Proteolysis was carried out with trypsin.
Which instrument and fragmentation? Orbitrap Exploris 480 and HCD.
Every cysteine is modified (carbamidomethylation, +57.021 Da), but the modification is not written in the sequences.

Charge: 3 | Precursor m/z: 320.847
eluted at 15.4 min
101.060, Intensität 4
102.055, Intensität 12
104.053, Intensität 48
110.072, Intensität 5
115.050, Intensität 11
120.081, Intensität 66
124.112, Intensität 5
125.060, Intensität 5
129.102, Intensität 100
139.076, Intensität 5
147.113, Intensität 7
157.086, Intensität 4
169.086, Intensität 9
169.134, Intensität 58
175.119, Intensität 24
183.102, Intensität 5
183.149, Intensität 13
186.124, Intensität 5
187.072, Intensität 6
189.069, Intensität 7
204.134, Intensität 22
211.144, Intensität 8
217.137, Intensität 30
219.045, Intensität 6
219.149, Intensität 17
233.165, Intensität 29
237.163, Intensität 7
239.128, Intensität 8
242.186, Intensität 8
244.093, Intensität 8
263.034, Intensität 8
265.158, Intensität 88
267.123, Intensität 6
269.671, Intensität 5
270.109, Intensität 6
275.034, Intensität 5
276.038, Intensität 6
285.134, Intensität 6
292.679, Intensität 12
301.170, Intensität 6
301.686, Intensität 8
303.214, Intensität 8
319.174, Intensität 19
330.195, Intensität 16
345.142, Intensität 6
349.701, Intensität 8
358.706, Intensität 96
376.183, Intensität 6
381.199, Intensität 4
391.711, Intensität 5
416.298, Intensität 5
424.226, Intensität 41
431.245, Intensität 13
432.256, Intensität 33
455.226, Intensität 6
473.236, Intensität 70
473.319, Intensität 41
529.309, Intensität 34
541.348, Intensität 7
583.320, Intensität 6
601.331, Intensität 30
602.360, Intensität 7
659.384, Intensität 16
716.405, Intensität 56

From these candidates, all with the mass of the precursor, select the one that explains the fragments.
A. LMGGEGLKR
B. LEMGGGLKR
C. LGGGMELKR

A - LMGGEGLKR.

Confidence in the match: very strong
Peak assignments: 102.06 is imm E, 104.05 is imm M, 175.12 is y1, 217.14 is a2, 237.16 is y4(2+), 244.09 is int. GGE, 292.68 is y5-H2O(2+), 301.69 is y5(2+), 303.21 is y2, 330.20 is y6(2+), 349.70 is y7-H2O(2+), 358.71 is y7(2+), 416.30 is y3, 424.23 is y8(2+), 473.32 is y4, 602.36 is y5, 659.38 is y6, 716.41 is y7